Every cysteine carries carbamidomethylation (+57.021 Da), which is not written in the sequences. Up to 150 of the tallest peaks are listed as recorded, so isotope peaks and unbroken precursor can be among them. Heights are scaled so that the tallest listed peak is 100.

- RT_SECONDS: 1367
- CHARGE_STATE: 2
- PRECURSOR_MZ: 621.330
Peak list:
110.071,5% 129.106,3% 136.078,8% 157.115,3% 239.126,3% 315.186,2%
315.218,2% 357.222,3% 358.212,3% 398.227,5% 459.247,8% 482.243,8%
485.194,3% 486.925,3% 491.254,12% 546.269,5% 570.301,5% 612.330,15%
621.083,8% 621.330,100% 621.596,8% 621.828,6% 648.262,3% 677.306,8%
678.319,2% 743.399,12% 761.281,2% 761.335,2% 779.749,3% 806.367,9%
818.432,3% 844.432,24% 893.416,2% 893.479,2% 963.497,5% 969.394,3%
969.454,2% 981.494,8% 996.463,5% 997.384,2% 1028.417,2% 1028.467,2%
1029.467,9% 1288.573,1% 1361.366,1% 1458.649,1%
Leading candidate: FIHTANVFHR
Probability: 99%
Also possible: -
Molecular formula: C58H84N18O13
Theoretical neutral mass: 1240.6465 Da
Matched intensity: 65%
Neutral mass: 1240.645 Da
Residues the ladder does not order: F1-I2, N6-V7, F8-R10
Peaks accounted for: 110.071 = H immonium, 398.227 = b3, 459.247 = y3, 482.243 = y8-H2O²⁺, 491.254 = y8²⁺, 570.301 = b5, 612.330 = p-H2O²⁺, 621.330 = p²⁺, 621.828 = p²⁺ iso1, 743.399 = y6, 844.432 = y7, 963.497 = y8-H2O, 981.494 = y8

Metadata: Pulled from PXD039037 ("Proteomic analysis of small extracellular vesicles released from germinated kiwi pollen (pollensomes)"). The sample is from Actinidia chinensis. EVs pelleted by ultracentrifugation (100000 g) from germination medium, lysed in RIPA, S-trap trypsin digestion, RP-HPLC (C18 microflow) on TripleTOF 6600+, data-dependent acquisition (Top 30). Sample details: material: extracellular vesicles from pollen; treatment: germinated pollen; medium: germination medium (10% sucrose, boric acid, calcium nitrate). Peptides were produced with trypsin as the protease. Run on TripleTOF 6600.